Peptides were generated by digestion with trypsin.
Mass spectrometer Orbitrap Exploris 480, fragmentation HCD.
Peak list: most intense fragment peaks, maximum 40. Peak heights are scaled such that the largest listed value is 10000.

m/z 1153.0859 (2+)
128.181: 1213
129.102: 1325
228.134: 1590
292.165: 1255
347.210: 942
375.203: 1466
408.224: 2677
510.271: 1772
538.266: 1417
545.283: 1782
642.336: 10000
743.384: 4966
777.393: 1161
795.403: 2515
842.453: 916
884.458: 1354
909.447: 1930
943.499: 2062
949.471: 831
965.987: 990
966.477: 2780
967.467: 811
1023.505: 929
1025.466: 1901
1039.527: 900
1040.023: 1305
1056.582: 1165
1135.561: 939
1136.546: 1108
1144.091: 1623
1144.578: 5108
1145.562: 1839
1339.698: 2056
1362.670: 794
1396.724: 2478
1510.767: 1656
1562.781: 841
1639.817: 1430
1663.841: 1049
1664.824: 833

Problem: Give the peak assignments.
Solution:
408.224  y4
545.283  y5
642.336  y6
743.384  y7
842.453  y8
943.499  y9
1056.582  y10
1339.698  y13
1396.724  y14
1510.767  y15
1639.817  y16
884.458  y17(2+)
965.987  y18(2+)
1039.527  y19(2+)
228.134  b3
375.203  b4
538.266  b5
795.403  b7
909.447  b8
966.477  b9
1362.670  b13
1562.781  b15
1663.841  b16
949.471  b18(2+)
129.102  y1-H2O
777.393  b7-H2O
347.210  a4
510.271  a5
1144.578  parent-NH3(2+)
292.165  int YK
1040.023  y19(2+) 13C

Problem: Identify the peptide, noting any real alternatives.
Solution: AGVFYKENGPGEITVTPHFGGK
Estimated confidence: very strong

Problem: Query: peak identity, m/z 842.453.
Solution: The identity of the m/z 842.453 peak is y8: the last 8 residues (VTPHFGGK), charge 1+.

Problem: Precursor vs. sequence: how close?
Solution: Calculation gives m/z 1153.0842, hence an error of +1.5 ppm.